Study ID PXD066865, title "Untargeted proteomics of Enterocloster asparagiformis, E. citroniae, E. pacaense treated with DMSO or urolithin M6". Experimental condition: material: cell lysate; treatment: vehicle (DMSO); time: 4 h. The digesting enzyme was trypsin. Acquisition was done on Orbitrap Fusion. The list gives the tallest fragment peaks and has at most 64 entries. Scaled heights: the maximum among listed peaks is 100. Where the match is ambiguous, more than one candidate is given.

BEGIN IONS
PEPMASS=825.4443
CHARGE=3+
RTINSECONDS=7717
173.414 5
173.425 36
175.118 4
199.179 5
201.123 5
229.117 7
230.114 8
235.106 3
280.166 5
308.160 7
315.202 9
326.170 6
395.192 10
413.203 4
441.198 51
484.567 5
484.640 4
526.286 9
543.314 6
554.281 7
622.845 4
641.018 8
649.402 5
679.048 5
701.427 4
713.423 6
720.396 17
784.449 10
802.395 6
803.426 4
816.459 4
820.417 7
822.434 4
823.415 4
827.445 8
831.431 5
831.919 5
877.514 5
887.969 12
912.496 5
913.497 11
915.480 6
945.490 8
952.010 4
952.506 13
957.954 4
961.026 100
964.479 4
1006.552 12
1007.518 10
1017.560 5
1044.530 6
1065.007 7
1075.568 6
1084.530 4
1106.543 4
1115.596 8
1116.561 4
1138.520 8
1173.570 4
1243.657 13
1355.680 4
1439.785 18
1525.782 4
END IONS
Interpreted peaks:
m/z 649.40: y(5)
m/z 877.51: y(7) +EV
m/z 1006.55: y(8) +E
m/z 1525.78: y(12)
m/z 827.45: y(13)^2 +K
m/z 912.50: y(15)^2 +GI
m/z 961.03: y(16)^2 +P
m/z 1017.56: y(17)^2 +I
m/z 326.17: b(3) +[Gln->pyro-Glu]-QTL
m/z 441.20: b(4) +D
m/z 554.28: b(5) +I
m/z 1355.68: b(12)
m/z 952.01: y(16)-H2O^2
m/z 952.51: y(16)-NH3^2
m/z 308.16: b(3)-H2O
m/z 803.43: b(8)-H2O
m/z 413.20: a(4)
m/z 526.29: a(5)
m/z 201.12: int(LD-CO)
m/z 229.12: int(LD)
Suggested sequence: [Gln->pyro-Glu]-QTLDIPGIKYENIEEVNKFIK 99%
Elemental formula: C114H180N26O35; Monoisotopic mass: 2473.3104 Da; Explained intensity: 45%; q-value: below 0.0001